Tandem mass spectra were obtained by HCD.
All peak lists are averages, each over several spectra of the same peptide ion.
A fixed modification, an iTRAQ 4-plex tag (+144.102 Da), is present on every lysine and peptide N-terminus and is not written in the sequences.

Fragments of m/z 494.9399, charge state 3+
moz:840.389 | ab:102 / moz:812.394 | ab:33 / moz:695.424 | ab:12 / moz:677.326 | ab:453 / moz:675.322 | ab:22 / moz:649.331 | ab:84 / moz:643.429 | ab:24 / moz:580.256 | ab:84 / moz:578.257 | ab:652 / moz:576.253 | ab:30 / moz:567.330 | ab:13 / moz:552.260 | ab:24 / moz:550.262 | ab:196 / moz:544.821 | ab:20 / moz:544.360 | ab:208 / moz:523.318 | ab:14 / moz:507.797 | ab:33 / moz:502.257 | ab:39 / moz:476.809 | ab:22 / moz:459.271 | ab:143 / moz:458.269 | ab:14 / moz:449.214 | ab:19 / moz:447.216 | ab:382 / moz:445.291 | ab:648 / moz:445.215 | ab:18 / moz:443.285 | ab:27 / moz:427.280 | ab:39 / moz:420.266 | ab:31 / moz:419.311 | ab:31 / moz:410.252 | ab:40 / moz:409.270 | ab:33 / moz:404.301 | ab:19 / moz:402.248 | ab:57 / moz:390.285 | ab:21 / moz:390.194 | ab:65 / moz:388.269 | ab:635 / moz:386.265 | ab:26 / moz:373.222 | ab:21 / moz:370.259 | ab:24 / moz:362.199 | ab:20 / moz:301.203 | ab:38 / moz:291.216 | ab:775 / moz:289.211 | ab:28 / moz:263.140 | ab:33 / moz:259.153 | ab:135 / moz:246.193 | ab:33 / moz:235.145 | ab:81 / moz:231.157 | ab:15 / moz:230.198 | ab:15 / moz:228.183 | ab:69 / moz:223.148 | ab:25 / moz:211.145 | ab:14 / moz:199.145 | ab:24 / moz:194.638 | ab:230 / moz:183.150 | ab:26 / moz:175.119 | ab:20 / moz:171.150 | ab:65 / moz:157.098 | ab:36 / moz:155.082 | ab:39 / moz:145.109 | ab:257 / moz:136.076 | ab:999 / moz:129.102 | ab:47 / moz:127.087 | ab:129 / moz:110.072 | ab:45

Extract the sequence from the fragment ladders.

The neutral mass is 1481.798 Da for the 3+ precursor at m/z 494.9399.

y ladder (C-terminus first), start = water + proton (19.018):
y1 291.216: +272.198 = K(+144.10)
y2 388.269: +97.053 = P
y3 445.291: +57.022 = G
y4 544.360: +99.069 = V
y5 643.429: +99.069 = V
Beyond the last y ion, up to the whole peptide (MH+): 839.38 = a stretch of undetermined residues

b ions: N-terminus first, starting mass one proton (1.007):
b1 259.153: +258.146 = N with the terminal +144.10
b2 390.194: +131.041 = M
b3 447.216: +57.022 = G
b4 578.257: +131.041 = M
b5 677.326: +99.069 = V
b6 840.389: +163.063 = Y

Spectrum assigned to NMGMVYVVGPK (calc. 1481.798 Da).

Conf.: very strong, 99%
Ion assignments:
y1	291.22
y2	388.27
y2++	194.64
y3	445.29
y3++	223.15
y4	544.36
y5	643.43
b1	259.15
b2	390.19
b3	447.22
b4	578.26
b5	677.33
b6	840.39
y2-H2O	370.26
y3-H2O	427.28
a1	231.16
a2	362.20
a4	550.26
a5	649.33
a6	812.39
int. GP-CO	127.09
int. VG-CO	129.10
int. GP	155.08
int. VG	157.10
int. VV-CO	171.15
int. VV	199.15
int. VY-CO	235.15
int. VY	263.14
imm(Y)	136.08
tag ion	145.11